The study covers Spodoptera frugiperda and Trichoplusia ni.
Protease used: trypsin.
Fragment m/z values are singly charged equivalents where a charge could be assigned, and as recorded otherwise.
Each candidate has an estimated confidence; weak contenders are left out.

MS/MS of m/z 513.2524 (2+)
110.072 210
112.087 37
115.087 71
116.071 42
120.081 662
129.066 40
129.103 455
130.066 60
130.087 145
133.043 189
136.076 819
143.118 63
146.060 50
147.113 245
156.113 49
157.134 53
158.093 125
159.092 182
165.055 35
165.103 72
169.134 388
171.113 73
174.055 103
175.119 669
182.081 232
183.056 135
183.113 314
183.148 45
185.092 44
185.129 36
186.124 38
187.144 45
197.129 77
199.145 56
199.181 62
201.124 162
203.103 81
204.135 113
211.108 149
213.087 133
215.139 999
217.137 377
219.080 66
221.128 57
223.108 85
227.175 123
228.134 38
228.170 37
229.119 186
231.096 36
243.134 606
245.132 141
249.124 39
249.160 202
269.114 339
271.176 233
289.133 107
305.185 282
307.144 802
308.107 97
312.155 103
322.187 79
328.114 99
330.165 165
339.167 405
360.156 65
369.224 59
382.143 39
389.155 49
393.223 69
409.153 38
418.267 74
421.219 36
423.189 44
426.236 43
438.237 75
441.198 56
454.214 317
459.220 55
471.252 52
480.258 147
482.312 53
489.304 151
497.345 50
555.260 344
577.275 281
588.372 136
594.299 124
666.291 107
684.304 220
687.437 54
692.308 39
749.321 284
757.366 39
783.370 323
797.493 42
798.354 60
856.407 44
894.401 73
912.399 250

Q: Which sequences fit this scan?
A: IEVETFC[Carbamidomethyl]K, 99%

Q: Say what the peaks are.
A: y(1) = 147.113; y(2) = 307.144; y(3) = 454.214; y(4) = 555.260; y(5) = 684.304; y(6) = 783.370; b(2) = 243.134; y(1)-H2O = 129.103; y(1)-NH3 = 130.087; y(2)-H2O = 289.133; y(5)-H2O = 666.291; y(7)-H2O = 894.401; a(2) = 215.139; internal VET-H2O = 312.155; internal VET = 330.165; internal TFC[Carbamidomethyl] = 409.153; F immonium = 120.081; C(cam) immonium = 133.043

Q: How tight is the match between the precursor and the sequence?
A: Error +0.3 ppm vs. calculated m/z 513.2522.

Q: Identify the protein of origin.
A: tRNA (guanine(10)-N(2))-methyltransferase TRMT11 (LOC118270009, A0A9R0D5Z8, Spodoptera frugiperda), residues 135 to 142; the same sequence is also encoded elsewhere (other genes: 1).

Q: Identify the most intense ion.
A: The signal at m/z 215.139 is annotated a(2): the first 2 residues (IE), charge 1+, minus CO.